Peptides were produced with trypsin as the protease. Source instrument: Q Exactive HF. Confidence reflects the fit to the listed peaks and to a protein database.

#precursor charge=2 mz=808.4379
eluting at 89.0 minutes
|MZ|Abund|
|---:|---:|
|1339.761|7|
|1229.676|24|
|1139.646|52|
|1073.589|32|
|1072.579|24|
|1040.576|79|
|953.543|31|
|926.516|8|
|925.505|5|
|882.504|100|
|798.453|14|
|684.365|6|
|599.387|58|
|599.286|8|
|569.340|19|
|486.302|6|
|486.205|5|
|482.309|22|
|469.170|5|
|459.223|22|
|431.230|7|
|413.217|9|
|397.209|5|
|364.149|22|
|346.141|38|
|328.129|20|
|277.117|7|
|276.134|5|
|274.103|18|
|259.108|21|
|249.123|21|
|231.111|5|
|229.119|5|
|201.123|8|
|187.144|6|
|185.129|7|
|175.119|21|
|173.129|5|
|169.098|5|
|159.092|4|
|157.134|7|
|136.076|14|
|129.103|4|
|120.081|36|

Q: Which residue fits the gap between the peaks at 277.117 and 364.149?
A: The gap equals 87.032 and corresponds to serine (S), which has a residue mass of 87.032.

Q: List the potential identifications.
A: EFSIVSAPADLPTLR [0.99]

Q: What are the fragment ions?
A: {"y1": 175.119, "y4": 486.302, "y5": 599.387, "y8": 882.504, "y9": 953.543, "y10": 1040.576, "y11": 1139.646, "y13": 1339.761, "b2": 277.117, "b3": 364.149, "b2-H2O": 259.108, "b3-H2O": 346.141, "b4-H2O": 459.223, "a2": 249.123, "int AP": 169.098, "int SI-CO": 173.129, "int SI": 201.123, "int DL": 229.119, "int PADL": 397.209, "immonium F": 120.081}

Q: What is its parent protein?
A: Flavodoxin reductase (F6W70_14940, A0AAD3X1S6, Microbacterium maritypicum), residues 342 to 356 (not unique: other genes encoding it, 2).

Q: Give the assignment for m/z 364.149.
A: The peak at m/z 364.149 belongs to b3, i.e. the first 3 residues (EFS), charge 1+.

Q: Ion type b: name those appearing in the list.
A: b2 and b3.

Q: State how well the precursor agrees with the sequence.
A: From the calculated m/z, 808.4381, an error of -0.3 ppm follows.